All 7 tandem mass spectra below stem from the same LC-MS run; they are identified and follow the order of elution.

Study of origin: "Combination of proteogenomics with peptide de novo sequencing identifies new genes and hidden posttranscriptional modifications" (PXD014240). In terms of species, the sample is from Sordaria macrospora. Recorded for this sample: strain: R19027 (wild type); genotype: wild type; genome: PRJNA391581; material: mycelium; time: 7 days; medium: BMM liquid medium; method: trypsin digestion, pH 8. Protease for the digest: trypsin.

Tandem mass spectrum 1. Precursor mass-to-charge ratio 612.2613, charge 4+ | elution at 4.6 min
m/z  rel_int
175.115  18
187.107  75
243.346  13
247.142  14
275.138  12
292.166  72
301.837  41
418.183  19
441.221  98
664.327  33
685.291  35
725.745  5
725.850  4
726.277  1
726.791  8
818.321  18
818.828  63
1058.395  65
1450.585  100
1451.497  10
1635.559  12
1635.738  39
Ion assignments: y12 (1450.585) | y3 (441.221) | internal-SV (187.107) | b2 (292.166) | y8 (1058.395) | y5 (685.291) | b6 (664.327) | b2-NH3 (275.138)
Suggested sequence: YKSVADM(ox)GQTGPHEEDEDHER, probable, 90%
Elemental formula: C99H148N30O41S; Error: +0.9 ppm; Share of listed intensity explained: 65%; Organism: Sordaria macrospora; Order not shown by the fragments: Y1-K2, S3-D6, M7-Q9, T10-H13, E14-D16, E17-D18, H19-R21

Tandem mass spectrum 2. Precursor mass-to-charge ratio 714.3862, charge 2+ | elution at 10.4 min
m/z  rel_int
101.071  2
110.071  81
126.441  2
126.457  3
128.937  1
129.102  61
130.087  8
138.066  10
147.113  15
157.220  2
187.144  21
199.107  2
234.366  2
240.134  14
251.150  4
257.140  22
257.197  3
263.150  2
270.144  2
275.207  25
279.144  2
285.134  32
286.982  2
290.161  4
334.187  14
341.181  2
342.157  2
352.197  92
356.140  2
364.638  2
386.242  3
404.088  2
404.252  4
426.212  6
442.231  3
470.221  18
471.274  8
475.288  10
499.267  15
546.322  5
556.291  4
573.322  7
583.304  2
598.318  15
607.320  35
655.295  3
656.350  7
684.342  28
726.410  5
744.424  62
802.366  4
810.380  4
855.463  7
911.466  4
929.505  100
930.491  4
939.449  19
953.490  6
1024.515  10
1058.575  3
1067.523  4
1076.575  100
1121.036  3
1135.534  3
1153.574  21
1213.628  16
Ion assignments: y10 (1076.575) | y9 (929.505) | b3 (352.197) | Imm-H (110.071) | y7 (744.424) | y1-H2O (129.102) | y11 2+ (607.320) | internal-HF (285.134) | b6 (684.342) | y2 (275.207) | internal-HF-CO (257.140) | a2 (187.144) | b11 (1153.574) | y11 (1213.628) | b4 (499.267) | y11-H2O 2+ (598.318) | y1 (147.113) | b3-H2O (334.187) | b10 (1024.515) | y4 (475.288) | a4 (471.274) | y1-NH3 (130.087) | a6 (656.350) | y8-NH3 (855.463) | b9 (953.490) | y7-H2O (726.410) | y5 (546.322) | internal-LH (251.150) | b5 (556.291) | y3 (404.252) | y2-H2O (257.197) | y3-H2O (386.242) | y10-H2O (1058.575) | Imm-Q (101.071) | internal-PTAA (341.181) | internal-HFG (342.157) | internal-PT (199.107) | internal-PTA (270.144)
Suggested sequence: TLHFGQPTAAEKK, secure, 99%
Elemental formula: C64H102N18O19; Error: +0.7 ppm; Share of listed intensity explained: 87%; Organism: Sordaria macrospora; Order not shown by the fragments: T1-L2, P7-T8

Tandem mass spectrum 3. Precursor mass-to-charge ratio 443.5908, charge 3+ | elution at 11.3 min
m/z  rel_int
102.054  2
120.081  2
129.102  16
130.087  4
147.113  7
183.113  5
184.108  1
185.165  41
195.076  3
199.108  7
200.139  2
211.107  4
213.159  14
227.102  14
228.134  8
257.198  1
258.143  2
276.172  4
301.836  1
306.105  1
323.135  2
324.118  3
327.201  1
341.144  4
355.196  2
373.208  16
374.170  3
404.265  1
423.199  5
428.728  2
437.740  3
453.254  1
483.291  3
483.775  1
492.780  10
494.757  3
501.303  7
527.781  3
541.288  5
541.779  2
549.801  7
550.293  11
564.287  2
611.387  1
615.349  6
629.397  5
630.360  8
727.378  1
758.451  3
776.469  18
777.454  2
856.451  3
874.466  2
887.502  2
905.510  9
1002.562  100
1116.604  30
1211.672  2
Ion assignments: y8 (1002.562) | a2 (185.165) | y9 (1116.604) | y6 (776.469) | y1-H2O (129.102) | y3 (373.208) | internal-PE (227.102) | b2 (213.159) | y9-NH3 2+ (550.293) | y8-H2O 2+ (492.780) | y7 (905.510) | internal-PEFKK (630.360) | internal-LN (228.134) | y4 (501.303) | internal-PE-CO (199.108) | y1 (147.113) | y9-H2O 2+ (549.801) | y10 2+ (615.349) | y5 (629.397) | internal-FK (276.172) | internal-NPE (341.144) | y1-NH3 (130.087) | y4-H2O (483.291) | y6-H2O (758.451) | internal-PEF (374.170) | internal-LN-CO (200.139) | Imm-F (120.081) | y3-H2O (355.196) | y10-H2O (1211.672) | Imm-E (102.054) | y7-H2O (887.502) | internal-NPE-H2O (323.135) | y2-H2O (258.143) | internal-KK (257.198) | y5-H2O (611.387) | y7 2+ (453.254) | internal-FKK (404.265) | b3 (327.201)
Suggested sequence: VLNPEFKKPEK, secure, 99%
Elemental formula: C62H101N15O17; Error: +0.4 ppm; Share of listed intensity explained: 88%; Organism: Sordaria macrospora; Order not shown by the fragments: P9-E10

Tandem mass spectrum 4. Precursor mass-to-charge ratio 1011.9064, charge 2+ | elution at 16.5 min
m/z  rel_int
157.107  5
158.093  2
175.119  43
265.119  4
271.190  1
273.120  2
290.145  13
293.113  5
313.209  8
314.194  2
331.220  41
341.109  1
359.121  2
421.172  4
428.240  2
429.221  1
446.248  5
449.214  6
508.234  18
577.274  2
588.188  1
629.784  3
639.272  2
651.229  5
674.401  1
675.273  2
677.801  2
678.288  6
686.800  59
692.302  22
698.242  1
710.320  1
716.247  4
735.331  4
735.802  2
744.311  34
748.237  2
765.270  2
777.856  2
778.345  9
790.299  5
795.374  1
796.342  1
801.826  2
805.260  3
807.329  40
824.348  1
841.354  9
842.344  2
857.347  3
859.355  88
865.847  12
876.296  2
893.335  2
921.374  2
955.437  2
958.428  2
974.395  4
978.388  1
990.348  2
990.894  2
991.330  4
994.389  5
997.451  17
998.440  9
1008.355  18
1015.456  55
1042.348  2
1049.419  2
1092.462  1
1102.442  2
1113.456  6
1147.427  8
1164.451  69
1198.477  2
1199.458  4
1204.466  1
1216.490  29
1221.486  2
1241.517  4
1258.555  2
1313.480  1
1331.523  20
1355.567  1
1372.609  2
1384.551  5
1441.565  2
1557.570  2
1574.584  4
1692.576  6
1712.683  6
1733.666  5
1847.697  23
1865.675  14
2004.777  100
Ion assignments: y7 (859.355) | b10 (1164.451) | y1 (175.119) | b6 (807.329) | y11 (1216.490) | b5 (692.302) | y12 (1331.523) | y2 (290.145) | y7-H2O (841.354) | b10-NH3 (1147.427) | b3 (449.214) | internal-YE (293.113) | b15 (1733.666) | b12 (1384.551) | b6-NH3 (790.299) | y1-H2O (157.107) | y11-NH3 (1199.458) | y14 (1574.584) | internal-YEQ (421.172) | y8 (974.395) | internal-YE-CO (265.119) | b9 (1049.419) | b7 (921.374) | b13 (1441.565) | y2-NH3 (273.120) | b5-NH3 (675.273) | y1-NH3 (158.093) | y10 (1102.442) | b4 (577.274) | b11 (1221.486) | y14-NH3 (1557.570) | internal-QDD (359.121) | y11-H2O (1198.477) | y5 (639.272) | y7-NH3 (842.344) | b11-NH3 (1204.466) | b8 (978.388)
Suggested sequence: RYEQDDNGADGYGYEDR, secure, 99%
Elemental formula: C83H115N25O35; Error: -0.2 ppm; Share of listed intensity explained: 44%; Organism: Sordaria macrospora; Order not shown by the fragments: R1-E3, Y14-E15

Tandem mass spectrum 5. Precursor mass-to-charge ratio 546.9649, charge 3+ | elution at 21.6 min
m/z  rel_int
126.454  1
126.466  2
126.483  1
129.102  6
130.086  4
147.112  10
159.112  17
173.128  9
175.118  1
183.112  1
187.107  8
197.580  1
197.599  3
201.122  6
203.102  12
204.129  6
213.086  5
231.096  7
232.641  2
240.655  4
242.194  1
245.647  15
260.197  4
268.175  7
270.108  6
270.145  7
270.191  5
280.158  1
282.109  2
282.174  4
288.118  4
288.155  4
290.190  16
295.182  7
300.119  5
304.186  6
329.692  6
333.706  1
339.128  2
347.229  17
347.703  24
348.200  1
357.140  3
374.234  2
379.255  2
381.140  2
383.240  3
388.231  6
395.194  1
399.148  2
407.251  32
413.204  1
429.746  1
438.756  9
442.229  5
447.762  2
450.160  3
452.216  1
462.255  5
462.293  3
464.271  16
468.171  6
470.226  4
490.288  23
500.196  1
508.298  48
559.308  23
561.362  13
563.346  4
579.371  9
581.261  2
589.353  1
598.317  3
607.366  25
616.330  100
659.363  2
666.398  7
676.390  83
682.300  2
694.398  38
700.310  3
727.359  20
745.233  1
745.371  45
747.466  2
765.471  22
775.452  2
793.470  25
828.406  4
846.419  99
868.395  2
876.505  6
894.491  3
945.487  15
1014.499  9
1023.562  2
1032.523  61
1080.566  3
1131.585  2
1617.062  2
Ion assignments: y6 (616.330) | y8 (846.419) | b6-H2O (676.390) | y10 (1032.523) | b4 (508.298) | y7 (745.371) | b6 (694.398) | b3 (407.251) | b7 (793.470) | b5 (607.366) | b6 2+ (347.703) | b4-H2O (490.288) | y5 (559.308) | a7 (765.471) | y7-H2O (727.359) | y3 (347.229) | internal-VS-CO (159.112) | y9 (945.487) | b4-H2O 2+ (245.647) | internal-TE-CO (203.102) | y1 (147.112) | internal-TV-CO (173.128) | b8-H2O 2+ (438.756) | a5 (579.371) | internal-VS (187.107) | internal-TE (231.096) | internal-TVS-H2O (270.145) | b5-H2O 2+ (295.182) | internal-GPD (270.108) | b8-H2O (876.505) | b5 2+ (304.186) | b7-H2O 2+ (388.231) | y1-H2O (129.102) | internal-TV (201.122) | b3 2+ (204.129) | y4 (462.255) | b2 (270.191) | internal-PD (213.086) | internal-PDS (300.119) | y1-NH3 (130.086) | internal-TVS (288.155) | y2 (260.197) | internal-TEG (288.118) | y8-H2O (828.406) | internal-GPDS (357.140) | y6-H2O (598.317) | b8 2+ (447.762) | b9 (1023.562) | internal-PDS-H2O (282.109) | b7-H2O (775.452) | y11 (1131.585) | a3 (379.255) | internal-EGPD (399.148) | internal-PDSL (413.204) | b5-H2O (589.353) | internal-TV-H2O (183.112) | a2 (242.194) | y5 2+ (280.158)
Suggested sequence: RLHTVSVTEGPDSLK, secure, 99%
Elemental formula: C70H119N21O24; Error: -0.5 ppm; Share of listed intensity explained: 85%; Organism: Sordaria macrospora; Order not shown by the fragments: R1-L2

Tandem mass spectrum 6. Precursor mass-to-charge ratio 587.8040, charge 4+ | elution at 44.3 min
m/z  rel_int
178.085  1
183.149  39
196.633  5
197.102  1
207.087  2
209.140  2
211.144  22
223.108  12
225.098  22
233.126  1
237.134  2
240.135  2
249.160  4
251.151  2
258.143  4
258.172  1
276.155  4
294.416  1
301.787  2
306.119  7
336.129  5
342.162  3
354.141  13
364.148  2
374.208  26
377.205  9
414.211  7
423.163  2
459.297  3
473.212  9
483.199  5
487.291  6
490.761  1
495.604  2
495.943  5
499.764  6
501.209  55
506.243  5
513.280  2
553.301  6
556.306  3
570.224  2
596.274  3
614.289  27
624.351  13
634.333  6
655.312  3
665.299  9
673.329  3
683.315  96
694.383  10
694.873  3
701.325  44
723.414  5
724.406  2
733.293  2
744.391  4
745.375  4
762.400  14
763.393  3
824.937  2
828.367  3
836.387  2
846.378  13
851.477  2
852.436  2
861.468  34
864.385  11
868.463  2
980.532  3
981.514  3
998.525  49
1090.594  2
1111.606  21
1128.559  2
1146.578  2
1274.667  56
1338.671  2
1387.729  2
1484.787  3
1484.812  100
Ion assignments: y12 (1484.812) | b6-H2O (683.315) | y10 (1274.667) | b4 (501.209) | y8 (998.525) | b6 (701.325) | internal-PI-CO (183.149) | y7 (861.468) | b5 (614.289) | internal-YPI (374.208) | b2 (225.098) | internal-PI (211.144) | y9 (1111.606) | y6 (762.400) | b7-H2O (846.378) | internal-PIYLH (624.351) | b3 (354.141) | b7 (864.385) | y11 2+ (694.383) | y3 (377.205) | a4 (473.212) | internal-YLH (414.211) | y5 (634.333) | internal-PIYL (487.291) | y8 2+ (499.764) | y4 (506.243) | b4-H2O (483.199) | internal-PIYLHV (723.414) | b3-H2O (336.129) | y2 (276.155) | y2-H2O (258.143) | y6-NH3 (745.375) | y6-H2O (744.391) | a6 (673.329) | y8-NH3 (981.514) | y9 2+ (556.306) | b6-H2O 2+ (342.162) | b5-H2O (596.274) | internal-YLHV (513.280) | b2-H2O (207.087) | a7 (836.387) | y12 3+ (495.604) | internal-LH (251.151) | internal-SEF (364.148) | internal-HV-CO (209.140) | internal-HV (237.134) | y8-H2O 2+ (490.761) | a2 (197.102)
Suggested sequence: HSEFISYPIYLHVQKETEK, secure, 99%
Elemental formula: C109H162N26O32; Error: +0.9 ppm; Share of listed intensity explained: 88%; Organism: Sordaria macrospora; Order not shown by the fragments: H1-S2, E18-K19

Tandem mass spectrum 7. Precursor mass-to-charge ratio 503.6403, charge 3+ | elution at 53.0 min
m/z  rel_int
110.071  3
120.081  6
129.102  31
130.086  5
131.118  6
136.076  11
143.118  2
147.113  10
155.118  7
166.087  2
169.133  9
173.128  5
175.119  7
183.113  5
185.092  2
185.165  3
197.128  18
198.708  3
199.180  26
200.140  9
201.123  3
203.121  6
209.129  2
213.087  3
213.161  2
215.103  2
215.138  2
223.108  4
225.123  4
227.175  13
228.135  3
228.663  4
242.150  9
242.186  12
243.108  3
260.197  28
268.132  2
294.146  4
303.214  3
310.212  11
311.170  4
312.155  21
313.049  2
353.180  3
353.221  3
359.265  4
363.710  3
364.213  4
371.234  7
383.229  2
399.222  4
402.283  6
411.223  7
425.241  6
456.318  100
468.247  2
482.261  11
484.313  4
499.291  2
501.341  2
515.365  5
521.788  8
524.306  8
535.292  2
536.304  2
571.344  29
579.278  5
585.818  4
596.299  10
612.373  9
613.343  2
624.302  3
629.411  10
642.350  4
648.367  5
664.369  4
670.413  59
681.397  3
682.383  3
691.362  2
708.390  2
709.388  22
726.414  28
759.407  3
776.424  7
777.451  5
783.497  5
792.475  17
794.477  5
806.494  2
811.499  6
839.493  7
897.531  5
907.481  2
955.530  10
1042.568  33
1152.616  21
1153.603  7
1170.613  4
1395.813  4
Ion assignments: y4 (456.318) | y6 (670.413) | y1-H2O (129.102) | y5 (571.344) | y2 (260.197) | b6 (726.414) | b6-NH3 (709.388) | internal-VDP (312.155) | internal-PV (197.128) | b2 (242.186) | internal-PVL (310.212) | y1 (147.113) | b5 (612.373) | internal-LQ (242.150) | internal-PV-CO (169.133) | internal-NI-CO (200.140) | internal-VDPV (411.223) | b7 (839.493) | internal-IVDP (425.241) | a7 (811.499) | y8 (897.531) | y7 (783.497) | y1-NH3 (130.086) | y3 (359.265) | b4 (484.313) | y4 2+ (228.663) | y12 (1395.813) | internal-NI (228.135) | internal-DP (213.087) | b3-H2O (353.221) | b6 2+ (363.710) | internal-QN (243.108) | internal-IV-CO (185.165) | internal-VD (215.103) | internal-IV (213.161) | internal-DP-CO (185.092)
Suggested sequence: LKELQNIVDPVLK, secure, 99%
Elemental formula: C69H121N17O20; Error: +1.1 ppm; Share of listed intensity explained: 57%; Organism: Sordaria macrospora; Order not shown by the fragments: E3-L4
Probably co-isolated: LLIQSYYNIVKR, 3+, precursor 503.96. Ions: y1 (175.119) | b2 (227.175) | y2 (303.214) | y3 (402.283) | y4 (515.365) | y5 (629.411) | y6 (792.475) | y7 (955.530) | y8 (1042.568)